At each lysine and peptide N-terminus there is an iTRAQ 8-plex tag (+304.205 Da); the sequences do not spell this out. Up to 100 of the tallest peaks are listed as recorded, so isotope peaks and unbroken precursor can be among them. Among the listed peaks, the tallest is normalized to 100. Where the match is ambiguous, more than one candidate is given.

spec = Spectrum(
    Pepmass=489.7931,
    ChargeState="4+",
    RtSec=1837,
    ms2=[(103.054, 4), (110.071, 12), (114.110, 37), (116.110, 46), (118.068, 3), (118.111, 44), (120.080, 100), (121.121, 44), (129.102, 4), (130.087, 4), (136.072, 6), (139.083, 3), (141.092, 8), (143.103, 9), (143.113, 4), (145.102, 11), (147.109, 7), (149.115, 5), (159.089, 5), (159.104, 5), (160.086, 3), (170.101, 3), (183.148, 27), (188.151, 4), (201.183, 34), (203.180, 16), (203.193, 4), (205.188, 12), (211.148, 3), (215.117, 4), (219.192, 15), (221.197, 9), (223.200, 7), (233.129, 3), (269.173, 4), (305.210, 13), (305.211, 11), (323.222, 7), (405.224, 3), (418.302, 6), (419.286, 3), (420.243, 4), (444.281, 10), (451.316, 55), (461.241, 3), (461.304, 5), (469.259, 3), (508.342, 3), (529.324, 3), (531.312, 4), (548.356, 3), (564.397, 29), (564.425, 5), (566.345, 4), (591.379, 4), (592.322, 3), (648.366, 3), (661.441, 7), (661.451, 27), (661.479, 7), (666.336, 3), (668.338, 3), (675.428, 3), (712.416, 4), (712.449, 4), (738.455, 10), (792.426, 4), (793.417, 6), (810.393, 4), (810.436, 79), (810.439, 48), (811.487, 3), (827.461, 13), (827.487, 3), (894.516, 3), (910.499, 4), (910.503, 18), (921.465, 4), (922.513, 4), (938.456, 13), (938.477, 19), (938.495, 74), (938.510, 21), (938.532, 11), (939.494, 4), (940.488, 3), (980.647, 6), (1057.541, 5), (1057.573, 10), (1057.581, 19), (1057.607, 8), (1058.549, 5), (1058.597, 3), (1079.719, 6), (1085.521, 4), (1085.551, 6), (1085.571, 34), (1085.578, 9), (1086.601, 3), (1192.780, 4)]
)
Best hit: RFSDQFPLPLK
Confidence: 99%
Share of listed intensity explained: 40%
Backbone bonds with an ion: 6 of 10
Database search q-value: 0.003
Protein: Importin N-terminal domain-containing protein (TNPO1, A0ABI7YDY2)
Organism: Felis catus
Observed mass: 1955.143 Da
Residues the ladder does not order: R1-D4, P7-L8
Peak assignments:
ion	m/z
tag reporter	114.110
tag reporter	116.110
tag reporter	118.111
tag reporter	121.121
cleaved tag	305.211
y1	451.316
b5-NH3++	461.241
y2	564.397
y3	661.451
b4-H2O	792.426
b4-NH3	793.417
b4	810.439
a5	910.499
b5-NH3	921.465
b5	938.495
b5 iso1	939.494
a6	1057.573
b6	1085.571

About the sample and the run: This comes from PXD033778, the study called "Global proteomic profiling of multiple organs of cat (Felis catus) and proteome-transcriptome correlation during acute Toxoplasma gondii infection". This one is from Felis catus. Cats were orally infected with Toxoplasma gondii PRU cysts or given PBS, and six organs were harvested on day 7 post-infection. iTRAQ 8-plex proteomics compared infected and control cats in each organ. Experimental condition: time: 7 days post-infection. The peptides result from digestion with trypsin. For these measurements the instrument was TripleTOF 5600.